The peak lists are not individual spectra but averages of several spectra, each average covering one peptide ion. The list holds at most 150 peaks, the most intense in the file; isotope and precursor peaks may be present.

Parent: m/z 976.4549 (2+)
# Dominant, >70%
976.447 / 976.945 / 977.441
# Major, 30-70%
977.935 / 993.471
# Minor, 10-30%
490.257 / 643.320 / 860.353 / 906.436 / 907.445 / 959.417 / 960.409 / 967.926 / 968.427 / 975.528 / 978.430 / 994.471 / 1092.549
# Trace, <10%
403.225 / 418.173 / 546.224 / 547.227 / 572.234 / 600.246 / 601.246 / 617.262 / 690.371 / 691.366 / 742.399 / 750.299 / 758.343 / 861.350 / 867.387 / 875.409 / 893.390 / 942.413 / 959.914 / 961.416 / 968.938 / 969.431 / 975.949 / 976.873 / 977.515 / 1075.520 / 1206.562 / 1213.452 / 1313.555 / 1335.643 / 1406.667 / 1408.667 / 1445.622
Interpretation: MANTQAENVSSESISDIR (0.99)
Mods: none; Elemental formula: C77H130N24O33S; Theoretical neutral mass: 1950.8953 Da; Matched intensity: 82%; Bonds covered: 11 of 17
Annotation:
m/z 403.225: y3
m/z 490.257: y4
m/z 690.371: y6
m/z 906.436: y8
m/z 993.471: y9
m/z 1092.549: y10
m/z 1206.562: y11
m/z 1335.643: y12
m/z 1406.667: y13
m/z 875.409: y16^2+
m/z 418.173: b4
m/z 546.224: b5
m/z 617.262: b6
m/z 860.353: b8
m/z 959.417: b9
m/z 1075.520: y10-17
m/z 600.246: b6-17
m/z 1445.622: b14-17
m/z 967.926: precursor-17^2+
m/z 976.447: precursor^2+
m/z 547.227: b5 iso1
m/z 861.350: b8 iso1
m/z 907.445: y8 iso1
m/z 960.409: b9 iso1
m/z 961.416: b9 iso2
m/z 968.427: precursor-17^2+ iso1
m/z 968.938: precursor-17^2+ iso2
m/z 969.431: precursor-17^2+ iso3
m/z 976.945: precursor^2+ iso1
m/z 977.441: precursor^2+ iso2
m/z 977.935: precursor^2+ iso3
m/z 994.471: y9 iso1

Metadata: The sample was sourced from Zea mays. Fragmentation method: CID.